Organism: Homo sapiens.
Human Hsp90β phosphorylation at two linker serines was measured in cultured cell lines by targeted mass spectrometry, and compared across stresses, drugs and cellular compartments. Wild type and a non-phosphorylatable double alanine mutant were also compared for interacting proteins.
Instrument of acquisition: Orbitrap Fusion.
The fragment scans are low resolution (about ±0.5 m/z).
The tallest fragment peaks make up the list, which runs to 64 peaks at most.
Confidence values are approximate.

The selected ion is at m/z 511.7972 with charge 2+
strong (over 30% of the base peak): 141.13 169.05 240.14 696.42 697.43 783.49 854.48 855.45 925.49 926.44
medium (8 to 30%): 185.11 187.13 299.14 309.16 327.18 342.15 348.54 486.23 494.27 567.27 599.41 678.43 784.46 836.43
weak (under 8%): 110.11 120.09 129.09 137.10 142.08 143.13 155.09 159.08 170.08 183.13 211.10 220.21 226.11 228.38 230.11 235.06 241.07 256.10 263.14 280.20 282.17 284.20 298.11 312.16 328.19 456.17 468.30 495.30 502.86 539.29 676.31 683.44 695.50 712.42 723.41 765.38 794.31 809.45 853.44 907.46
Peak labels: {"y1 +R(+10)": 185.11, "y2 +L": 298.11, "y4 +TS": 486.23, "y5 +L": 599.41, "y6 +P": 696.42, "y7 +S": 783.49, "y8 +A": 854.48, "y9 +A": 925.49, "b2 +PA": 169.05, "b3 +A": 240.14, "b4 +S": 327.18, "y2-H2O": 280.20, "y4-H2O": 468.30, "y6-H2O": 678.43, "y7-H2O": 765.38, "y8-H2O": 836.43, "y9-H2O": 907.46, "b4-H2O": 309.16, "a2": 141.13, "a4": 299.14, "p-H2O 2+": 502.86, "y6 13C": 697.43, "y7 13C": 784.46, "y8 13C": 855.45, "y9 13C": 926.44}
Peptide matches:
#1 PAASPLTSLR(+10): 0.99
Formula: C38[13C]6H77N9[15N]4O14; Precursor error: +0.3 ppm; Source protein: La-related protein 4B (LARP4B, Q92615); Location: 395-404; Measured neutral mass: 1021.580 Da; Order taken from the database: T7-S8